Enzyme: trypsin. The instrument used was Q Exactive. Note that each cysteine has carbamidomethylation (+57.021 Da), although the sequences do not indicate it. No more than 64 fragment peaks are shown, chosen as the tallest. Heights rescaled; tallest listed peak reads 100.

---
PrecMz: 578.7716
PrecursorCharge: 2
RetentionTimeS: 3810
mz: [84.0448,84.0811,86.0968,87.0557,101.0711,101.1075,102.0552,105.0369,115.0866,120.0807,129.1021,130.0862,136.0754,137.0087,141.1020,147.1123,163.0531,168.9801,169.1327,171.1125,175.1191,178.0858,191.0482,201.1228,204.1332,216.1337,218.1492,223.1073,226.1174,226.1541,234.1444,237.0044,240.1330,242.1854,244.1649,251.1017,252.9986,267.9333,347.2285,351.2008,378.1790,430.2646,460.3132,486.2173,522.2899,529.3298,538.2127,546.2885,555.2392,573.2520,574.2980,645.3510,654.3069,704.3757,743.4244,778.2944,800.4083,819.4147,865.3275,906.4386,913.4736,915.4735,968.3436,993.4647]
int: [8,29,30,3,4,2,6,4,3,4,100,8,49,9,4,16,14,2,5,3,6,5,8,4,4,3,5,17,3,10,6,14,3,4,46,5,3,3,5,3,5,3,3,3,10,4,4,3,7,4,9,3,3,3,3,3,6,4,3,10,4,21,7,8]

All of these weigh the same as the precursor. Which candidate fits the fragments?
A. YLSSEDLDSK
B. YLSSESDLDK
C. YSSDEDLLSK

Answer: C
Matched fragment ions of the b and y series: 3 for A, 2 for B and 9 for C.

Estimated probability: 99%
Assigned peaks: 147.11 = y_1 | 234.14 = y_2 | 347.23 = y_3 | 460.31 = y_4 | 704.38 = y_6 | 819.41 = y_7 | 906.44 = y_8 | 993.46 = y_9 | 251.10 = b_2 | 129.10 = y_1-H2O | 130.09 = y_1-NH3 | 216.13 = y_2-H2O | 223.11 = a_2 | 84.04 = imm. E-H2O | 84.08 = imm. K-NH3 | 86.10 = imm. L/I | 101.11 = imm. K | 102.06 = imm. E | 136.08 = imm. Y